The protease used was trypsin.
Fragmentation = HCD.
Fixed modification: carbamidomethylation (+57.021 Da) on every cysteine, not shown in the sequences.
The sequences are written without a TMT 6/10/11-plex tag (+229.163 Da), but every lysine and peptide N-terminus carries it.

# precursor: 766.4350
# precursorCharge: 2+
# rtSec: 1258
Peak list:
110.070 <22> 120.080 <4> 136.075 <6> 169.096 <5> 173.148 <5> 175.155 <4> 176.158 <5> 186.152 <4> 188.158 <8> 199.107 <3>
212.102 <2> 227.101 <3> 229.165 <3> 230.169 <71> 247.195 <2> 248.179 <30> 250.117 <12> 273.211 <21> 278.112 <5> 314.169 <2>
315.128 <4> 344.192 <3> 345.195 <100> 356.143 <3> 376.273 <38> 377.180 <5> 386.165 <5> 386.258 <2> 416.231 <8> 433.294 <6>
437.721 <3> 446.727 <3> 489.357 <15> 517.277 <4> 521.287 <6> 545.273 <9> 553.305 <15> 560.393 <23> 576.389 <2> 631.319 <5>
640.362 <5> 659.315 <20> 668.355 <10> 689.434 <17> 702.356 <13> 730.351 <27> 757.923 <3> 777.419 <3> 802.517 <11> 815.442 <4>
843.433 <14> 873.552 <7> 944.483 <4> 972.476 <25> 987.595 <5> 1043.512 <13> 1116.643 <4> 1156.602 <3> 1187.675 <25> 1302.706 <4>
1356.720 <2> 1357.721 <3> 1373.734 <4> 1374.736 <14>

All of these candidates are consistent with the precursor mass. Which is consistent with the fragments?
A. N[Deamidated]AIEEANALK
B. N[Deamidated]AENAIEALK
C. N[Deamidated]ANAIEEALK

Best fit: B

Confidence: 0.99
Identified fragments: 230.169 [intact tag] | 314.169 [int AIE] | 315.128 [int AEN] | 345.195 [b1] | 376.273 [y1] | 386.165 [int AENA] | 416.231 [b2] | 489.357 [y2] | 517.277 [a3] | 545.273 [b3] | 560.393 [y3] | 631.319 [a4] | 659.315 [b4] | 689.434 [y4] | 702.356 [a5] | 730.351 [b5] | 757.923 [p-NH3++] | 802.517 [y5] | 815.442 [a6] | 843.433 [b6] | 873.552 [y6] | 944.483 [a7] | 972.476 [b7] | 987.595 [y7] | 1043.512 [b8] | 1116.643 [y8] | 1156.602 [b9] | 1187.675 [y9]